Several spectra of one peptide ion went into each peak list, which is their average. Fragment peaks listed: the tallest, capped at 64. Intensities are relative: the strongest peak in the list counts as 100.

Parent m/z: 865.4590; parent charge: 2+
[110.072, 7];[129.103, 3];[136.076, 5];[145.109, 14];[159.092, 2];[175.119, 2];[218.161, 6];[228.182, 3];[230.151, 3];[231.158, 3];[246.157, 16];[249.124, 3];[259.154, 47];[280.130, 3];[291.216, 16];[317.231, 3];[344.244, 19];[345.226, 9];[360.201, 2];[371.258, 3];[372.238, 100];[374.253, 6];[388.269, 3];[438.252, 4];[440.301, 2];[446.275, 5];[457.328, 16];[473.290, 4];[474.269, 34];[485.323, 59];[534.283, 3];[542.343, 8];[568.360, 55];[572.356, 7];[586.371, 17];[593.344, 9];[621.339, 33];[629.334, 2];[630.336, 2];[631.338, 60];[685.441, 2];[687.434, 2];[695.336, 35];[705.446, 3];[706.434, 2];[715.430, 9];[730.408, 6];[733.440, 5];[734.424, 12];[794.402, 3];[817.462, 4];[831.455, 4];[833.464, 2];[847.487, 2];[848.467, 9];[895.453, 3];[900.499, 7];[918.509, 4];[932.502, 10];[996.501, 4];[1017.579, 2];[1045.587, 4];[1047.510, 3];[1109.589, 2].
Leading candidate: [iTRAQ4plex]-TVEFITTVPC[Carbamidomethyl]M[Oxidation]K[iTRAQ4plex]
Confidence: confident
Modified residues: an iTRAQ 4-plex tag on the N-terminus, carbamidomethylation on C10, oxidation on M11 and an iTRAQ 4-plex tag on K12
Bonds covered: 10 of 11
From protein: DNA/RNA-binding protein ALBA2 (ALBA2, Q8IDN4)
Residues: 124-135
Order not shown by the fragments: P9-C10
Peak identities:
145.11  cleaved tag
218.16  a1
246.16  b1
291.22  y1
317.23  a2
345.23  b2
374.25  y2-CH4SO
438.25  y2
446.28  a3
474.27  b3
534.28  y3-CH4SO
593.34  a4
621.34  b4
631.34  y4-CH4SO
695.34  y4
706.43  a5
730.41  y5-CH4SO
734.42  b5
794.40  y5
817.46  b6-H2O
831.46  y6-CH4SO
833.46  p-CH4SO++
895.45  y6
918.51  b7-H2O
932.50  y7-CH4SO
996.50  y7
1017.58  b8-H2O
1045.59  y8-CH4SO
1109.59  y8

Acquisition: Species of origin: Plasmodium falciparum. MS/MS fragmentation: HCD.